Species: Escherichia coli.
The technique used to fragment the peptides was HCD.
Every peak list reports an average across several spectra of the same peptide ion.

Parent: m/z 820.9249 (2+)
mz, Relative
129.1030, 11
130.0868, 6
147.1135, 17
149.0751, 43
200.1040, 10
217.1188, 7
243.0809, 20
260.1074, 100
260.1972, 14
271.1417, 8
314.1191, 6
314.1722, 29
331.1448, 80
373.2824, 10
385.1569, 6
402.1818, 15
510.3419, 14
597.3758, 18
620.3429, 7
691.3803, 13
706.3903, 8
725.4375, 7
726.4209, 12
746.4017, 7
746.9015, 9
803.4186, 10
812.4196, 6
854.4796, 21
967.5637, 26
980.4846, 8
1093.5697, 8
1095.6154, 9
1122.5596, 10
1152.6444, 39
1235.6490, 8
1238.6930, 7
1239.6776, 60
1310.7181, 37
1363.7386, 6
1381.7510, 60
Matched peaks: y1-H2O at 129.1030, y1-NH3 at 130.0868, y1 at 147.1135, internal-QA at 200.1040, b2-NH3 at 243.0809, b2 at 260.1074, y2 at 260.1972, internal-QAA at 271.1417, b3-NH3 at 314.1191, b3 at 331.1448, y3 at 373.2824, b4-NH3 at 385.1569, b4 at 402.1818, y4 at 510.3419, y5 at 597.3758, y11^2 at 620.3429, y13^2 at 691.3803, y6 at 725.4375, y14-H2O^2 at 746.4017, y14-NH3^2 at 746.9015, precursor-NH3^2 at 812.4196, y7 at 854.4796, y8 at 967.5637, y9 at 1095.6154, y10 at 1152.6444, y11 at 1239.6776, y12 at 1310.7181, y13-H2O at 1363.7386, y13 at 1381.7510
Hits:
#1 MQAASGQLQ(deam)QSHLLK	low, 55%
#2 MQAASGQLQQ(deam)SHLLK	low, 40%
Species: Escherichia coli